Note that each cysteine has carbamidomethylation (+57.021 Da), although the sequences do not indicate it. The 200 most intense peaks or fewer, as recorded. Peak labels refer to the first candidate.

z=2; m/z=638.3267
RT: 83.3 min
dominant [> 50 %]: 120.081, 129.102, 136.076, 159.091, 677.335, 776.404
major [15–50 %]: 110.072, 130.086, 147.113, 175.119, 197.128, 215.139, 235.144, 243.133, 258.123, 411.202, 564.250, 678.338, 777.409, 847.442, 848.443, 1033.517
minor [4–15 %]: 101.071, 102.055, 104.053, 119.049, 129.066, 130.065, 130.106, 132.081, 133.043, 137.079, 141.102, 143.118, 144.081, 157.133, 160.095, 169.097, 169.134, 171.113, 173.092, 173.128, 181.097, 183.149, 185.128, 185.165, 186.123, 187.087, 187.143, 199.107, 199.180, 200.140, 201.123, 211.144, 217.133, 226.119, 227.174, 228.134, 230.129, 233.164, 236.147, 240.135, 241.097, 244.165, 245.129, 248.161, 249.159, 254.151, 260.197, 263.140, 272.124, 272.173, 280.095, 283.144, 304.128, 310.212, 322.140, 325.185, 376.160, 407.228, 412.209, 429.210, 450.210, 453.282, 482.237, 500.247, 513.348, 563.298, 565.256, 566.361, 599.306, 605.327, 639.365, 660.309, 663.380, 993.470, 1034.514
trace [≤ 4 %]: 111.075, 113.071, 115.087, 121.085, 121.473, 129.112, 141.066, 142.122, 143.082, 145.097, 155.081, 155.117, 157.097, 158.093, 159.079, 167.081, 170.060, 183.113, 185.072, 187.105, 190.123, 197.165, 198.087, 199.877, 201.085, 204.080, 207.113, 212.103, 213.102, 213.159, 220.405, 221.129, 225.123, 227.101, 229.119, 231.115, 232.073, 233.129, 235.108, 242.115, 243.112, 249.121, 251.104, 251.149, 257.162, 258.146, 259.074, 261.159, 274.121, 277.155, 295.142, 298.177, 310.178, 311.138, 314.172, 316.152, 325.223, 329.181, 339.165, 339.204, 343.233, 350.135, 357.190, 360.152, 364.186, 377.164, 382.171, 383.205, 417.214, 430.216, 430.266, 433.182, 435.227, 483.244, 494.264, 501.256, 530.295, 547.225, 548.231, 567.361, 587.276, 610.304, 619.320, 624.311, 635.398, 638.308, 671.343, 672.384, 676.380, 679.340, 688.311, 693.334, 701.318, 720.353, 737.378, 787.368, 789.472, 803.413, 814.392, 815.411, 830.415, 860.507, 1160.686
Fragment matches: 175.12 -> y1, 450.21 -> y3, 564.25 -> y4, 677.34 -> y5, 776.40 -> y6, 847.44 -> y7, 1033.52 -> y8, 243.13 -> b2, 429.21 -> b3, 500.25 -> b4, 158.09 -> y1-NH3, 376.16 -> y2-NH3, 433.18 -> y3-NH3, 547.23 -> y4-NH3, 660.31 -> y5-NH3, 830.42 -> y7-NH3, 225.12 -> b2-H2O, 411.20 -> b3-H2O, 482.24 -> b4-H2O, 102.06 -> a1, 215.14 -> a2, 357.19 -> internal WAV, 129.11 -> imm. R, 159.09 -> imm. W, 160.10 -> imm. W+i, 377.16 -> y2-NH3+i, 412.21 -> b3-H2O+i, 430.22 -> b3+i, 483.24 -> b4-H2O+i, 548.23 -> y4-NH3+i, 565.26 -> y4+i, 678.34 -> y5+i, 679.34 -> y5+2i, 777.41 -> y6+i, 848.44 -> y7+i, 1034.51 -> y8+i
Candidate: ELWAVLNGW[Dioxidation]R
How sure: high
Bond coverage: 7 of 9
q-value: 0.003
Order taken from the database: E1-L2, G8-W9

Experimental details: Source organism: Homo sapiens. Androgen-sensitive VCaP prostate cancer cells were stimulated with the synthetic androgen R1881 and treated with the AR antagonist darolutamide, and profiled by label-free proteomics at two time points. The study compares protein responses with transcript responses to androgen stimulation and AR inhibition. Sample details: strain: VCaP; material: prostate cancer cell line. Proteolytic enzyme: trypsin. Instrument used: Q Exactive Plus. Fragmentation used: HCD.